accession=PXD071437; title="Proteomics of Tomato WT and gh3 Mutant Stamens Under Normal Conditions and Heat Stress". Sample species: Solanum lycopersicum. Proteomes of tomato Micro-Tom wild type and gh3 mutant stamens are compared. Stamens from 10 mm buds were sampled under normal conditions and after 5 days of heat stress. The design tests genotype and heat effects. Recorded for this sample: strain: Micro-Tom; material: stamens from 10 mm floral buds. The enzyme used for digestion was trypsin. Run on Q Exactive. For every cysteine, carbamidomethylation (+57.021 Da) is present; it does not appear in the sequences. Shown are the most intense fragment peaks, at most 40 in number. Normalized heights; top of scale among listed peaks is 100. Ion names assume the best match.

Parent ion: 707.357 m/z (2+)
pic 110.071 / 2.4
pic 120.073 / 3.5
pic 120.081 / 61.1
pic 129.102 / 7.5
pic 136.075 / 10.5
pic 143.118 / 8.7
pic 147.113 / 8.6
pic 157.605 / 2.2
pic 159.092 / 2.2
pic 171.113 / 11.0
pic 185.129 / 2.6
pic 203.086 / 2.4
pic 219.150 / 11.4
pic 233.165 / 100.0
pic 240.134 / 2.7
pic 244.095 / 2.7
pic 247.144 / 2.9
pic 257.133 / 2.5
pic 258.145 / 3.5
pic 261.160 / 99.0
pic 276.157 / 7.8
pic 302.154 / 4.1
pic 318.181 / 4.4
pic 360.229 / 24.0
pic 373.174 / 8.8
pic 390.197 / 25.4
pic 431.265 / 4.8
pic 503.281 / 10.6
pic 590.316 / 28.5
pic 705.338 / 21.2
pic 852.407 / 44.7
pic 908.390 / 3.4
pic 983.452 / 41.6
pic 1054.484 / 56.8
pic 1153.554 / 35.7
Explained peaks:
y1+ 147.113
y2+ 276.157
y3+ 390.197
y4+ 503.281
y5+ 590.316
y6+ 705.338
y7+ 852.407
y8+ 983.452
y9+ 1054.484
y10+ 1153.554
b2+ 261.160
b3+ 360.229
b4+ 431.265
y1-H2O+ 129.102
y2-H2O+ 258.145
y3-NH3+ 373.174
a2+ 233.165
int(VA-CO) 143.118
int(VA) 171.113
int(AM) 203.086
int(FV-CO) 219.150
int(FV) 247.144
int(VAM) 302.154
int(FVA) 318.181
imm F 120.081
Sequence: LFVAMFDSLNEK (99%)
Modifications: none
Molecular formula: C65H100N14O19S
Calculated mass: 1412.7010 Da
Share of listed intensity explained: 95%
Backbone bonds with an ion: 10 of 11
Organism: Solanum lycopersicum
Observed mass: 1412.699 Da